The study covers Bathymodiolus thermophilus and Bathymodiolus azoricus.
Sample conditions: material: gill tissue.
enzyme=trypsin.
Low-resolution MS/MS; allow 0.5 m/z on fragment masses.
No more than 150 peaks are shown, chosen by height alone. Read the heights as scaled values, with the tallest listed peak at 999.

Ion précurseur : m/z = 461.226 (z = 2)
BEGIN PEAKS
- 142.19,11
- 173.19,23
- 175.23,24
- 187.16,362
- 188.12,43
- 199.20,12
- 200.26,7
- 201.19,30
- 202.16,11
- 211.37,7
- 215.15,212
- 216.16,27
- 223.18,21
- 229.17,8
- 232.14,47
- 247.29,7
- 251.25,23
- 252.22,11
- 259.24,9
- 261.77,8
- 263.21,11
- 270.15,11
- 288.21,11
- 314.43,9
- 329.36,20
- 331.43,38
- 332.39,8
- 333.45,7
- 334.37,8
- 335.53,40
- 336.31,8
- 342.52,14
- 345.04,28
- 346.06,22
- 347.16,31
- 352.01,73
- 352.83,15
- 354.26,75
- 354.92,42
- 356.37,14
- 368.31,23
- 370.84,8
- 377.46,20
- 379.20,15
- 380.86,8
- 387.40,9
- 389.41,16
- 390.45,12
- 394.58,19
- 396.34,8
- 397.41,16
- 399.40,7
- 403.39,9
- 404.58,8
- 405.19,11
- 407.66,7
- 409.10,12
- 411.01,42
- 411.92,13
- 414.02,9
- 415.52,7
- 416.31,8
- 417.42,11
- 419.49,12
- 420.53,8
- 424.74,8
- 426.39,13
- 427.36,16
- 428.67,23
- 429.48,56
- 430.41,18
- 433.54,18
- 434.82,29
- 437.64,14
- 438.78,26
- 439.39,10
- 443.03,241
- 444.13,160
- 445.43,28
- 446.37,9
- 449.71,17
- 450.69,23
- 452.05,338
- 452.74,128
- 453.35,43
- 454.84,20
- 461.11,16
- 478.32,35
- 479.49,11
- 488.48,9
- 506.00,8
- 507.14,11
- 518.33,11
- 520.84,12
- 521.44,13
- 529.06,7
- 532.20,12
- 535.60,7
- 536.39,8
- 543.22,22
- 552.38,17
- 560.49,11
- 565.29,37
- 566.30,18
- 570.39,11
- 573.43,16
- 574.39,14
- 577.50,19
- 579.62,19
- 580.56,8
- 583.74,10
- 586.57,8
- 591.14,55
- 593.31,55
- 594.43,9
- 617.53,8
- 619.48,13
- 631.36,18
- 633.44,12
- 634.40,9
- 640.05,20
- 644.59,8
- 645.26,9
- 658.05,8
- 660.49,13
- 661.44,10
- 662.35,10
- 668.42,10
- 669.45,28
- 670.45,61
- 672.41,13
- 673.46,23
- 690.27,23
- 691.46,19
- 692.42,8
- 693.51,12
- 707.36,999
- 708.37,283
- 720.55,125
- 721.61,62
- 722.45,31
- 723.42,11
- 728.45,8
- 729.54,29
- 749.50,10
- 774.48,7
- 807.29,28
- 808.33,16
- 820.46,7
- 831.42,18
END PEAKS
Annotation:
y1+ +R 175.23
y2+ +G 232.14
y4+ +M[Oxidation]V 478.32
y5+ +D 593.31
y6+ +N 707.36
b2+ +TI 215.15
a2+ 187.16
parent-H2O++ 452.05
y4+ 13C 479.49
y5+ 13C 594.43
y6+ 13C 708.37
Putative IDs:
1. TINDM[Oxidation]VGR	99%
Modified residues: oxidation on M5